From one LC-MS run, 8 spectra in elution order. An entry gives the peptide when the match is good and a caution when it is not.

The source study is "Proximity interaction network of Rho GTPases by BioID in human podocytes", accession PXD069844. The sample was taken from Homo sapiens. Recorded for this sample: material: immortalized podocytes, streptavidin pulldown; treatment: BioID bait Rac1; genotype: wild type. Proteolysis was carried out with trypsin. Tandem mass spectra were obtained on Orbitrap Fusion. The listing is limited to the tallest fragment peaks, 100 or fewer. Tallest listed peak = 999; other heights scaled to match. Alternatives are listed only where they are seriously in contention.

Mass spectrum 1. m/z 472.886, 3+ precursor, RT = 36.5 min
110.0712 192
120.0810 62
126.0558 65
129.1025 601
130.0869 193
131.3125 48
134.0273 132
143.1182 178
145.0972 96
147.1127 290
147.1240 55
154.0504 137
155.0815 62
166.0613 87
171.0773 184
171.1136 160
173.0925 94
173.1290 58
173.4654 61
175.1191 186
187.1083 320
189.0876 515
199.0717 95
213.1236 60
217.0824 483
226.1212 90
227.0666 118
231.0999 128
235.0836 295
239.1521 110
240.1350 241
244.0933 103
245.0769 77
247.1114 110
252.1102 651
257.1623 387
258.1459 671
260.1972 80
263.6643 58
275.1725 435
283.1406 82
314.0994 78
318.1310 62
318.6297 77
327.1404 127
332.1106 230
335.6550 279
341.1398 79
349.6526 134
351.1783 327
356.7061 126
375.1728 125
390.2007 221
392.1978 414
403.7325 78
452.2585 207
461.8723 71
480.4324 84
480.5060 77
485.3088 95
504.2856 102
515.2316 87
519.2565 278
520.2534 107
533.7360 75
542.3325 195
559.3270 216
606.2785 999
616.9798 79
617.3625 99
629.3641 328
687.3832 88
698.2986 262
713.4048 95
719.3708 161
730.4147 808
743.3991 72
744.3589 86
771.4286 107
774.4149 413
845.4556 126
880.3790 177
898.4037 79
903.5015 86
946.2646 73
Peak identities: y1+ (147.1127); y2+ (275.1725); y3+ (390.2007); y5+ (606.2785); y6+ (719.3708); y7+ (880.3790); y8++ (533.7360); b2+ (252.1102); b3+ (351.1783); b5+ (698.2986); b5++ (349.6526); b7+ (898.4037); y1-H2O+ (129.1025); y1-NH3+ (130.0869); y2-H2O+ (257.1623); y2-NH3+ (258.1459); b2-NH3+ (235.0836); b4-NH3+ (520.2534); b5-NH3++ (341.1398); int. SED-H2O (314.0994); int. SED (332.1106); immonium H (110.0712)
Possible sequences:
* NHVK(cm)C(cm)ISEDQK	moderate, 75%

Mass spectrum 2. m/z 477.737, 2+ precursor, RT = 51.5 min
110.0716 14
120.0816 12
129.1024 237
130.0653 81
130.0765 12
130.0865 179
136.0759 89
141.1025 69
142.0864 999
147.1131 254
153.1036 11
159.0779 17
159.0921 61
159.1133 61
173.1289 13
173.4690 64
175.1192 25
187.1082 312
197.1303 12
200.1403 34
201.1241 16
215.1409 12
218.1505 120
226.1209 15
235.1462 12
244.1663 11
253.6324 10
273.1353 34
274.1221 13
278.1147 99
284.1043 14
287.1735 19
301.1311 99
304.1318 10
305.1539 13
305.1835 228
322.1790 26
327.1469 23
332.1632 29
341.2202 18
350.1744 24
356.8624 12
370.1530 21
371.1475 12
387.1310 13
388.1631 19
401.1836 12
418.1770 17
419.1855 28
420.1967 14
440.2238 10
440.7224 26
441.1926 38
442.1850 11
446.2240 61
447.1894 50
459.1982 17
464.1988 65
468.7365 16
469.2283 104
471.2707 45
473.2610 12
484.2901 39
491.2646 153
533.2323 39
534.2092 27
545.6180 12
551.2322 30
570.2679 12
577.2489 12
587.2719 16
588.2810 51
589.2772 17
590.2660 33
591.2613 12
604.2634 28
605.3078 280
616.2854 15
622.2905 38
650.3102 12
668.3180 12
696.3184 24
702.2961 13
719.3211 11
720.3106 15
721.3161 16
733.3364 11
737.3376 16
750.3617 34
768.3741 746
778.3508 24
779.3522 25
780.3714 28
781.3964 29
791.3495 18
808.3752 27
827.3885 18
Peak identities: y1+ (147.1131); y2+ (218.1505); y3+ (305.1835); y4+ (491.2646); y5+ (605.3078); y6+ (768.3741); b2+ (350.1744); b5+ (737.3376); b6+ (808.3752); y1-H2O+ (129.1024); y1-NH3+ (130.0865); y2-H2O+ (200.1403); y2-NH3+ (201.1241); y3-H2O+ (287.1735); y4-H2O+ (473.2610); y5-NH3+ (588.2810); y6-H2O+ (750.3617); b2-H2O+ (332.1632); b3-NH3+ (447.1894); b5-H2O+ (719.3211); b5-NH3+ (720.3106); b6-NH3+ (791.3495); a1+ (159.1133); a2+ (322.1790); a6+ (780.3714); precursor-H2O++ (468.7365); precursor-NH3++ (469.2283); int. SA (159.0779); int. NW-CO (273.1353); int. WS (274.1221); int. YN (278.1147); int. NW (301.1311); int. NWS-H2O (370.1530); int. NWS (388.1631); int. NWSA (459.1982); int. YNW (464.1988); int. YNWS (551.2322); immonium Y (136.0759); immonium W (159.0921)
Possible sequences:
* K(cm)YNWSAK	moderate, 75%

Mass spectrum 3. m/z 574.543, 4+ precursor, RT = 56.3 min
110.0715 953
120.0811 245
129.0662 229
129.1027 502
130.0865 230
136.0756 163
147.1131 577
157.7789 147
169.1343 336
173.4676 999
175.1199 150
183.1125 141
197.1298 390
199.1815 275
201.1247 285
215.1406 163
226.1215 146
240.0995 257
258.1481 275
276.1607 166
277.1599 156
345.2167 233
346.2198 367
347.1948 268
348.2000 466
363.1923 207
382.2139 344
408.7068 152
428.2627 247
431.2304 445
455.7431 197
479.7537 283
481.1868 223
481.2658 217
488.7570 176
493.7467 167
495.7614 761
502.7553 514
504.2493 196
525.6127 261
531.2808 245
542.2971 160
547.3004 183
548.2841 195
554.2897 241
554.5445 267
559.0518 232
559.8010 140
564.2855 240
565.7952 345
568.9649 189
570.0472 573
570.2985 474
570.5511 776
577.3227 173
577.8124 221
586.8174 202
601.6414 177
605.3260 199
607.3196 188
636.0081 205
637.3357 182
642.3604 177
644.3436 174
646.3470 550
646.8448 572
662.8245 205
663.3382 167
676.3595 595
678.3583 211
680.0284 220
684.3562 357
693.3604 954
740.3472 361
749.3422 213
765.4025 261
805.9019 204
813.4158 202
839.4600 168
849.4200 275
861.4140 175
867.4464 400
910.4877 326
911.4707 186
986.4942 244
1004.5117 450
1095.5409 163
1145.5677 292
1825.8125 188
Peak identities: y1+ (147.1131); y2+ (276.1607); y3+ (363.1923); y5+ (605.3260); y6+ (676.3595); y7+ (813.4158); y8+ (910.4877); y8++ (455.7431); y10+ (1095.5409); y10++ (548.2841); y12++ (646.3470); y12+++ (431.2304); y18+++ (680.0284); b7+ (867.4464); b8+ (1004.5117); b8++ (502.7553); b12++ (693.3604); b15+++ (564.2855); y1-H2O+ (129.1027); y1-NH3+ (130.0865); y2-H2O+ (258.1481); y9-NH3++ (504.2493); y12-H2O++ (637.3357); b2-H2O+ (240.0995); b7-H2O+ (849.4200); b8-H2O+ (986.4942); b8-H2O++ (493.7467); b12-H2O++ (684.3562); precursor-H2O++++ (570.0472); precursor-NH3++++ (570.2985); int. PVAN (382.2139); immonium H (110.0715); precursor-NH3++++ isotope (570.5511); y12++ isotope (646.8448)
Possible sequences:
* EQDQRPLHPVANPHAEIST(fo)K	moderate, 80%
* EQDQRPLHPVANPHAEIS(fo)TK	very low, 5%
The fragments leave the site open.

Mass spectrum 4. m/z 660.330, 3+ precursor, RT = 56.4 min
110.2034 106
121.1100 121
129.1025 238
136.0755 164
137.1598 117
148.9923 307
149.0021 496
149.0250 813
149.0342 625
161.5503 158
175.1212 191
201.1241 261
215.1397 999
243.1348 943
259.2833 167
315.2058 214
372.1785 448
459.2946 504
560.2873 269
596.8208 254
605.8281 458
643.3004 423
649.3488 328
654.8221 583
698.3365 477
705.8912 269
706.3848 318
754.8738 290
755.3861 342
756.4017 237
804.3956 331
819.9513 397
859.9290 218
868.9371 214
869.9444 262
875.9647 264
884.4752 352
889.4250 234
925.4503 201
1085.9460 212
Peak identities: y4+ (459.2946); y12++ (654.8221); y13++ (698.3365); y14++ (754.8738); y15++ (804.3956); y16++ (868.9371); b2+ (243.1348); b3+ (372.1785); y1-H2O+ (129.1025); y12-H3PO4++ (605.8281); y13-H3PO4++ (649.3488); y14-H3PO4++ (705.8912); y16-H3PO4++ (819.9513); y16-H2O++ (859.9290); y17-H3PO4++ (884.4752); a2+ (215.1397); int. LS (201.1241)
Possible sequences:
* IEEVLSPEGSPSKS(ph)PSKK	low, 55%
* IEEVLSPEGS(ph)PSKSPSKK	very low, 15%
* IEEVLSPEGSPS(ph)KSPSKK	very low, 15%
The fragments leave the site open.

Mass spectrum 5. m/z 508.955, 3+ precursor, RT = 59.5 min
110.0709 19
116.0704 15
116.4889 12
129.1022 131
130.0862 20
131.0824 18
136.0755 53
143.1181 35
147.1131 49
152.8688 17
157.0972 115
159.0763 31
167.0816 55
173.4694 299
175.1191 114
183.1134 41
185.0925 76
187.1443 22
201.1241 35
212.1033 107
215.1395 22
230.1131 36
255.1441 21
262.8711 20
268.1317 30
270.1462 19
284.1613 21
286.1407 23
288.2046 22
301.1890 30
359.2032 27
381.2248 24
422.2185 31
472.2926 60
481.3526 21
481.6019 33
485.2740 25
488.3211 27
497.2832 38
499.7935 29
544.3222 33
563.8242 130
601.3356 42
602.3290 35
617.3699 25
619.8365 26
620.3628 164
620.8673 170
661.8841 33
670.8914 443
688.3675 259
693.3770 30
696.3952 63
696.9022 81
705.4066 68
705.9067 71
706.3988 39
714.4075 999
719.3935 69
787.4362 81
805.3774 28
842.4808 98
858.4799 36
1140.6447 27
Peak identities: y1+ (175.1191); y2+ (288.2046); y4+ (488.3211); y5+ (617.3699); y7+ (842.4808); y8++ (499.7935); y9++ (563.8242); y10++ (620.3628); y11++ (670.8914); y12++ (714.4075); b2+ (185.0925); b3+ (286.1407); y11-H2O++ (661.8841); y12-H2O++ (705.4066); b2-H2O+ (167.0816); b3-H2O+ (268.1317); a2+ (157.0972); int. TV-H2O (183.1134); int. TL-CO (187.1443); int. TV (201.1241); int. TL (215.1395); y10++ isotope (620.8673); y12-H2O++ isotope (705.9067)
Possible sequences:
* PSTLQRPQETVIR	very high, 99%
Elemental formula: C65H113N21O21
Intensity explained: 58%
Bonds covered: 10 of 12

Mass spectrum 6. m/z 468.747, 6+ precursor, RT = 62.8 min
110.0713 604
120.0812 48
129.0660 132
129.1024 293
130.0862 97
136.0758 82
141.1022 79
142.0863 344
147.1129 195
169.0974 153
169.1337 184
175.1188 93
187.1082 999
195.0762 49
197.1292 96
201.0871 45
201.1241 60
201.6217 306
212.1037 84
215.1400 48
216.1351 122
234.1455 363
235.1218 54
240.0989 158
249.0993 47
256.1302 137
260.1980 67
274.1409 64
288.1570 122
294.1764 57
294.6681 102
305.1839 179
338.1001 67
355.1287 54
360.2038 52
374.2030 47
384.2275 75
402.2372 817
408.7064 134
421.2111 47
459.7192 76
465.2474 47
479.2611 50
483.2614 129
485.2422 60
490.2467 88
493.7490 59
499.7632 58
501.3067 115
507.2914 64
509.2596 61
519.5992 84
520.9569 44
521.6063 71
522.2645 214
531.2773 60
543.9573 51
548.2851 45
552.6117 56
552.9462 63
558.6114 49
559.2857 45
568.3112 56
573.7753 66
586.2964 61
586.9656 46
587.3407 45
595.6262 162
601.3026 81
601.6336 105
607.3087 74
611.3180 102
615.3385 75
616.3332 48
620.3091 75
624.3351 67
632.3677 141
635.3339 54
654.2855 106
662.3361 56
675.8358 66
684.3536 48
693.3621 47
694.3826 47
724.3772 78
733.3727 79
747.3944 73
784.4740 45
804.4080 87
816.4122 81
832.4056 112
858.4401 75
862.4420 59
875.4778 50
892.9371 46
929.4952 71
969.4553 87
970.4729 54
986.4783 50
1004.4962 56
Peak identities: y1+ (147.1129); y2+ (234.1455); y3+ (305.1839); y4+ (402.2372); y4++ (201.6217); y5+ (501.3067); y8+ (875.4778); b8+ (1004.4962); b12++ (693.3621); b16+++ (607.3087); y1-H2O+ (129.1024); y1-NH3+ (130.0862); y2-H2O+ (216.1351); y3-NH3+ (288.1570); y4-H2O+ (384.2275); b2-H2O+ (240.0989); b3-H2O+ (355.1287); b8-H2O+ (986.4783); b8-H2O++ (493.7490); b12-H2O++ (684.3536); b13-NH3++ (733.3727); int. PAS (256.1302); int. PVANP (479.2611); int. PHAEI (548.2851); immonium H (110.0713)
Possible sequences:
* EQDQRPLHPVANPHAEISTK(cm)VPASK	very low, 35%

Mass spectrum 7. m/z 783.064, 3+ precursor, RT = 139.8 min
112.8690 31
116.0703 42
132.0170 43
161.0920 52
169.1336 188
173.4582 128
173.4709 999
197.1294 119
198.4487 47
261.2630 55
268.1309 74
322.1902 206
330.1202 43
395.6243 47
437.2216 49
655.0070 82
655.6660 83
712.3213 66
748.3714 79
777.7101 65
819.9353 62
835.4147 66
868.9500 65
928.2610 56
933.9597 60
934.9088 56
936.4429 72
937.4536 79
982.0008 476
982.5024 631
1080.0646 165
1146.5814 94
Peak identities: y2+ (322.1902); y3+ (437.2216); y6+ (748.3714); y7+ (835.4147); y8+ (936.4429); y10+ (1146.5814); y15++ (868.9500); y17++ (982.0008); y19++ (1080.0646); b3-H2O+ (268.1309); a2+ (161.0920); y8+ isotope (937.4536); y17++ isotope (982.5024)
Possible sequences:
* STPVPEVVQELPLTSPVDDFR and a sodium ion in place of a proton (+21.982 Da), position not fixed by the fragments	low, 40%

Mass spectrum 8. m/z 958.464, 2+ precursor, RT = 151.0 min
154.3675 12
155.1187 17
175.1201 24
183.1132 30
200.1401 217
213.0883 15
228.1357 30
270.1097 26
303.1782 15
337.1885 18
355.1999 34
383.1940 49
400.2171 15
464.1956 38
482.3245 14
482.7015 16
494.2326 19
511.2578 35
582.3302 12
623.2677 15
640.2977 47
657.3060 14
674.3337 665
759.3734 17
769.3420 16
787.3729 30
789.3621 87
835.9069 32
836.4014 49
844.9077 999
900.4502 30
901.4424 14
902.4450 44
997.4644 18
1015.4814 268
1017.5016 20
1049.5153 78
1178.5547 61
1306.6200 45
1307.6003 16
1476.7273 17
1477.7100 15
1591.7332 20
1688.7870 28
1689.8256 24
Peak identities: y1+ (175.1201); y2+ (303.1782); y3+ (464.1956); y5+ (674.3337); y6+ (789.3621); y7+ (902.4450); y8+ (1049.5153); y9+ (1178.5547); y10+ (1306.6200); y12+ (1476.7273); y14++ (844.9077); y15++ (901.4424); b2+ (228.1357); y5-NH3+ (657.3060); y13-H2O++ (787.3729); y14-H2O++ (835.9069); b9-NH3+ (997.4644); a2+ (200.1401); int. PN(deam) (213.0883); int. PN(deam)G (270.1097); int. IPN(deam)G (383.1940); int. PN(deam)GLQ (511.2578); int. PN(deam)GLQE (640.2977); y14-H2O++ isotope (836.4014)
Possible sequences:
* NIPN(deam)GLQEFLDPLC(cm)QR	high, 95%
Elemental formula: C83H130N22O28S
Intensity explained: 80%
Bonds covered: 12 of 15